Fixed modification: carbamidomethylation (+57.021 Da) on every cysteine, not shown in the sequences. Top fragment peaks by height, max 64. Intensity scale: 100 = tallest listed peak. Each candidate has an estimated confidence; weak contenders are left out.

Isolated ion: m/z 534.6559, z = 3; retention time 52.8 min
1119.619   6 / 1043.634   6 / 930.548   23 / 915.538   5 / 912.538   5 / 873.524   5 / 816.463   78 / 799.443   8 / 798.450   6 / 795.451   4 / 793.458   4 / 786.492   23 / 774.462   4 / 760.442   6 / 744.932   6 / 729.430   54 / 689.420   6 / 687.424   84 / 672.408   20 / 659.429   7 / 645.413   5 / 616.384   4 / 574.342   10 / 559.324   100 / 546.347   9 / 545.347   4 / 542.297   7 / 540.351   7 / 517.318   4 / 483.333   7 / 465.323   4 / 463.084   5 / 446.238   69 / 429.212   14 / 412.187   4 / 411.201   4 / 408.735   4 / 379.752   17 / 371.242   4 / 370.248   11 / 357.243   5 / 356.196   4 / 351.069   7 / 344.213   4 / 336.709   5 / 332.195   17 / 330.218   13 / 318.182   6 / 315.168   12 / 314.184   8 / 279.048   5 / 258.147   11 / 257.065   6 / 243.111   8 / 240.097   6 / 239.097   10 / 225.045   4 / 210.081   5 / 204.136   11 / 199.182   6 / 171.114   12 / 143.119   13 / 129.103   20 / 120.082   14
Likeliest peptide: LGAKLGFVSGLINQGK
How sure: very strong
Lower-ranked matches: none in contention
Mods: none
Calculated mass: 1600.9301 Da
Source protein: V-type proton ATPase 116 kDa subunit a 2 (ATP6V0A2, Q9Y487)
Position in protein: 169-184
Annotation: 120.082 -> Imm-F, 129.103 -> y(1)-H2O, 143.119 -> a(2), 171.114 -> b(2), 204.136 -> y(2), 243.111 -> int. NQ, 258.147 -> int. SGL, 314.184 -> y(3)-H2O, 315.168 -> y(3)-NH3, 318.182 -> int. LGF, 332.195 -> y(3), 336.709 -> y(6)++, 344.213 -> b(7)++, 356.196 -> int. INQ, 370.248 -> b(4), 408.735 -> y(8)++, 429.212 -> y(4)-NH3, 446.238 -> y(4), 465.323 -> b(5)-H2O, 483.333 -> b(5), 540.351 -> b(6), 542.297 -> y(5)-NH3, 559.324 -> y(5), 659.429 -> a(7), 672.408 -> y(6), 687.424 -> b(7), 729.430 -> y(7), 744.932 -> y(15)++, 786.492 -> b(8), 798.450 -> y(8)-H2O, 799.443 -> y(8)-NH3, 816.463 -> y(8), 873.524 -> b(9), 912.538 -> b(10)-H2O, 915.538 -> y(9), 930.548 -> b(10), 1043.634 -> b(11), 1119.619 -> y(11)

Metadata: The biological source of the sample is Homo sapiens. Peptides were generated by digestion with trypsin. The peptide ions were fragmented by HCD.